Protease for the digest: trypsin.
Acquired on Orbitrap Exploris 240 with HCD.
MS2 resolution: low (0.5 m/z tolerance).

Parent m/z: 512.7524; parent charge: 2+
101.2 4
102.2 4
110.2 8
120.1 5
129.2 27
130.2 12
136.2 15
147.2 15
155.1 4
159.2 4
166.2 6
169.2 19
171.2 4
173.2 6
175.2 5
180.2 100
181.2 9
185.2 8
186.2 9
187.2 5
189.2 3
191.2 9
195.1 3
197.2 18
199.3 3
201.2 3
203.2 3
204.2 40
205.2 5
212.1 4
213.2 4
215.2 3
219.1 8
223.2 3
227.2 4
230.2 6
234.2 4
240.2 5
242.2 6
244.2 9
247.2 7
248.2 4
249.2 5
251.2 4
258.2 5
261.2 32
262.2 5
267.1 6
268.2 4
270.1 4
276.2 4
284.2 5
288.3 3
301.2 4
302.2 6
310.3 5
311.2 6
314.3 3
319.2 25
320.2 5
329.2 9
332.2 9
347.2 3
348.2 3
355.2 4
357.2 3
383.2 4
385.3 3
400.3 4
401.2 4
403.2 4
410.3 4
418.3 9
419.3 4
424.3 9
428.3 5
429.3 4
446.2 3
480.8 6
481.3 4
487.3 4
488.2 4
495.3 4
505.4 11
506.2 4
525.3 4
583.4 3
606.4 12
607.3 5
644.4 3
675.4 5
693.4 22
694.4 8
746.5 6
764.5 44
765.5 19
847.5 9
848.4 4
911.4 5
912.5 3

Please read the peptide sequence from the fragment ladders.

For precursor m/z 512.7524 and charge 2+: neutral mass 1023.490 Da.

y-ion ladder, read starting at the C-terminus, from H2O plus a proton (19.018):
y1 147.2: +128.2 = K/Q
y2 204.2: +57.0 = G
y3 319.2: +115.0 = D
y4 418.3: +99.1 = V
y5 505.4: +87.1 = S
y6 606.4: +101.0 = T
y7 693.4: +87.0 = S
y8 764.5: +71.1 = A
y9 911.4: +146.9 = a gap consistent with F, or M(+15.99)
Remaining mass between the last y ion and MH+: 113.1 = L/I

b ions in order from the N-terminus, measured from a proton (1.007):
b2 261.2: +260.2 = a gap (could be E + M, or F + L/I, or L/I + M(+15.99), or P + Y, in either order)
b3 332.2: +71.0 = A

The steps fix L[146.9]ASTSVDG(K/Q), where a mass stands for residues that they leave open. L is written for L/I.

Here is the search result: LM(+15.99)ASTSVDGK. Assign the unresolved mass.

146.9: M(+15.99), 147.035 by calculation
Its calculated mass is 1023.491 Da, and the precursor gives 1023.490.

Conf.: 0.99
Annotation: y1-18 = 129.2; y1 = 147.2; y2-18 = 186.2; y2 = 204.2; b2-17 or y5-18^2+ = 244.2; b2 = 261.2; y3-18 = 301.2; y3-17 = 302.2; b3-18 = 314.3; y3 = 319.2; b3 = 332.2; y4-18 = 400.3; y4 = 418.3; y5 = 505.4; y5 iso1 = 506.2; y6 = 606.4; y7-18 = 675.4; y7 = 693.4; y7 iso1 = 694.4; y8 = 764.5; y8 iso1 = 765.5; y9 = 911.4; y9 iso1 = 912.5